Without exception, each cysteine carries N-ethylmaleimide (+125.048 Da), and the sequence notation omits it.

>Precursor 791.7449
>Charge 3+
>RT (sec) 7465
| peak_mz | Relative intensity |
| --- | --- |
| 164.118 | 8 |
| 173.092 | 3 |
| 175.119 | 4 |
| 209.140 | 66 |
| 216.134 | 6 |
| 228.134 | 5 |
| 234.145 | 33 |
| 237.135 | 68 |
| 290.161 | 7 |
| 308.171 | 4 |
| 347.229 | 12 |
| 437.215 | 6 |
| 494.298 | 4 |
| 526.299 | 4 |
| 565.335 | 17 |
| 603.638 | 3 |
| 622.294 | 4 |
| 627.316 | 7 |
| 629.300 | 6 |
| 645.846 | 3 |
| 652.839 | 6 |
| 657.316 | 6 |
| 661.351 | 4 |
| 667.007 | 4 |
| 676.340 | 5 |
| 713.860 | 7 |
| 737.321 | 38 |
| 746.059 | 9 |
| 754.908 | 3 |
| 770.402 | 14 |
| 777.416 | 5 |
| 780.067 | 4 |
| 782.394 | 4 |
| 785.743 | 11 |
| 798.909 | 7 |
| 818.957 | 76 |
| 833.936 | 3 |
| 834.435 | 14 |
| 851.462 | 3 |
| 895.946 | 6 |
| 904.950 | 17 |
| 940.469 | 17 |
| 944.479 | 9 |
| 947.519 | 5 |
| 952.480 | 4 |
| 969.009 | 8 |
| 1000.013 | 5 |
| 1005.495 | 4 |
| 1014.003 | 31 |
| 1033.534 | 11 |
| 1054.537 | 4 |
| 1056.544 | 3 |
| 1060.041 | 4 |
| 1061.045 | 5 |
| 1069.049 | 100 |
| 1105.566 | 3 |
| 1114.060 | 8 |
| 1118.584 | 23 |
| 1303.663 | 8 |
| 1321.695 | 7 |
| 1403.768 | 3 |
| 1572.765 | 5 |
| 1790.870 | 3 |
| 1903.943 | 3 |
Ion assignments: y2 234.145, y3 347.229, y4 494.298, y5 565.335, y7 777.416, y8 834.435, y9 947.519, y13^2+ 754.908, y14^2+ 818.957, y17^2+ 969.009, y18^2+ 1033.534, y19^2+ 1069.049, y20^2+ 1118.584, y20^3+ 746.059, b2 237.135, b3 308.171, b4 437.215, b6 622.294, b7 737.321, b11^2+ 657.316, b12^2+ 713.860, b13^2+ 770.402, b14^2+ 798.909, b16^2+ 904.950, b17^2+ 940.469, b18^2+ 1014.003, b20^2+ 1114.060, y2-H2O 216.134, y19-H2O^2+ 1060.041, b3-H2O 290.161, b16-H2O 1790.870, b16-H2O^2+ 895.946, b18-NH3^2+ 1005.495, a2 209.140, prec-H2O^3+ 785.743
Proposed peptides:
  HVAENADKRYELIGPDAFISK 0.99
Molecular formula: C106H165N29O33
Monoisotopic mass: 2372.2125 Da
Precursor error: +0.2 ppm
Matched intensity: 83%
Bond coverage: 16 of 20
Neutral mass: 2372.213 Da
Residues the ladder does not order: N5-A6, R9-E11, P15-D16

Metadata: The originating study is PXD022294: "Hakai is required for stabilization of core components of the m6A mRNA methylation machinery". This sample is of Drosophila melanogaster origin. Sample details: strain: S2R+; material: cells; genotype: control knockdown (lacZ dsRNA). Digestion was done with trypsin. The fragmentation method was HCD, and the measurements were made on Q Exactive Plus.